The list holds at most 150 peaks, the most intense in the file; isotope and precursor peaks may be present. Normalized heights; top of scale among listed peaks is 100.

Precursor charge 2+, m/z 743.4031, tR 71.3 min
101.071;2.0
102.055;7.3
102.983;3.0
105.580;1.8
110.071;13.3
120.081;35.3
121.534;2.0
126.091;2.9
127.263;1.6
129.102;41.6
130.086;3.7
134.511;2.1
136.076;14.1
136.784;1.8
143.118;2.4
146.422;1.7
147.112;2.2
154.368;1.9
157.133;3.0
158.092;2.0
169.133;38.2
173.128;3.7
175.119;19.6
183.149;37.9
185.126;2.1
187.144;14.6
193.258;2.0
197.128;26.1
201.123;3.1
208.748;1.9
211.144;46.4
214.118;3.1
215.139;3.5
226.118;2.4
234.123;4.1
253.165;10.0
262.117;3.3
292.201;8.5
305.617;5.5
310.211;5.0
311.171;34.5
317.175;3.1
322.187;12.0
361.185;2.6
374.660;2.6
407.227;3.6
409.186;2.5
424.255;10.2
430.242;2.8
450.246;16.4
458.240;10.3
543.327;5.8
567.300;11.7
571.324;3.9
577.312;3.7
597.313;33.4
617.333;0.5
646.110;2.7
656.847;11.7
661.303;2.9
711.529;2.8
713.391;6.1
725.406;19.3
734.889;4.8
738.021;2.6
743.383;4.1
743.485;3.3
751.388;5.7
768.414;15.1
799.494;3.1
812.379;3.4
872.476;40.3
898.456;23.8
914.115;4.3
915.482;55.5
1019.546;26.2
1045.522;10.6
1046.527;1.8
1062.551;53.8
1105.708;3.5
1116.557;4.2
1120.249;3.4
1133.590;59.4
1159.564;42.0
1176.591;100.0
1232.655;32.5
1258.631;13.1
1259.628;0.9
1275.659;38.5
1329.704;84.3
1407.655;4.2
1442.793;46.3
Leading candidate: LPVNFFK[+43.0058]FQFR (0.90)
Mods: carbamylation on K7
Mass error: -0.8 ppm
Share of listed intensity explained: 57%
Bond coverage: 9 of 10
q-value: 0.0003
Protein: C->U-editing enzyme APOBEC-2 (Apobec2, Q9WV35)
Residues: 47-57
Fragment assignments: {"101.07": "Q immonium", "120.08": "F immonium", "158.09": "y1-NH3", "169.13": "int(PV-CO)", "175.12": "y1", "183.15": "a2", "197.13": "int(PV)", "211.14": "b2", "214.12": "int(VN)", "234.12": "int(NF-CO)", "262.12": "int(NF)", "292.20": "b3-H2O", "310.21": "b3", "311.17": "int(PVN)", "322.19": "y2", "361.19": "int(VNF)", "407.23": "b4-NH3", "409.19": "int(NFF)", "424.26": "b4", "450.25": "y3", "458.24": "y6++", "543.33": "a5", "571.32": "b5", "597.31": "y4", "734.89": "p-NH3++", "751.39": "y5-NH3", "768.41": "y5", "898.46": "y6-NH3", "915.48": "y6", "1045.52": "y7-NH3", "1046.53": "y7-NH3 13C", "1062.55": "y7", "1159.56": "y8-NH3", "1176.59": "y8", "1258.63": "y9-NH3", "1259.63": "y9-NH3 13C", "1275.66": "y9"}

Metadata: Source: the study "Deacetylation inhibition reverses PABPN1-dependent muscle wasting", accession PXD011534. Species sampled: Mus musculus. The sample: genotype: PABPN1 knockdown (shRNA); extract: acetyl-lysine peptide enrichment. The protein sample was treated with trypsin for digestion. Instrument = Q Exactive.